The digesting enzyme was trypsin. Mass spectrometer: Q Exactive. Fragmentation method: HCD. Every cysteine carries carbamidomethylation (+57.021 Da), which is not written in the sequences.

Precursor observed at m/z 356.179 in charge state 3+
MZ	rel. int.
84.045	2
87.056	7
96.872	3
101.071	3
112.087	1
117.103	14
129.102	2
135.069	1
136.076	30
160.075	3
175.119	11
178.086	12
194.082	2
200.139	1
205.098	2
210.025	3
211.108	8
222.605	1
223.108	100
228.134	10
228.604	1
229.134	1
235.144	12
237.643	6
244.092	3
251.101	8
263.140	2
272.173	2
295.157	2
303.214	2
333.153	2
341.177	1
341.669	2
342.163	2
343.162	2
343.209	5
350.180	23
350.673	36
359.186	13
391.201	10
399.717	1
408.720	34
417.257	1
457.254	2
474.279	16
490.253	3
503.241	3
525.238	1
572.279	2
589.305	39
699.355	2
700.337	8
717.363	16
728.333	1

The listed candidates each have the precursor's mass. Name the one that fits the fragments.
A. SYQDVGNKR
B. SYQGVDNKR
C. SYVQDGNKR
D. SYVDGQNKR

Selected: C, SYVQDGNKR.

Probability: 0.90
Fragment matches:
175.12	y1
303.21	y2
417.26	y3
474.28	y4
237.64	y4^2+
589.31	y5
295.16	y5^2+
717.36	y6
359.19	y6^2+
408.72	y7^2+
490.25	y8^2+
251.10	b2
457.25	y4-17
572.28	y5-17
699.36	y6-18
700.34	y6-17
350.67	y6-17^2+
399.72	y7-18^2+
223.11	a2
350.18	prec-18^3+
200.14	int VQ-28
228.13	int VQ
235.14	int YV-28
244.09	int QD
263.14	int YV
343.16	int VQD
84.05	imm. Q-17
87.06	imm. N
101.07	imm. Q
112.09	imm. R-17
136.08	imm. Y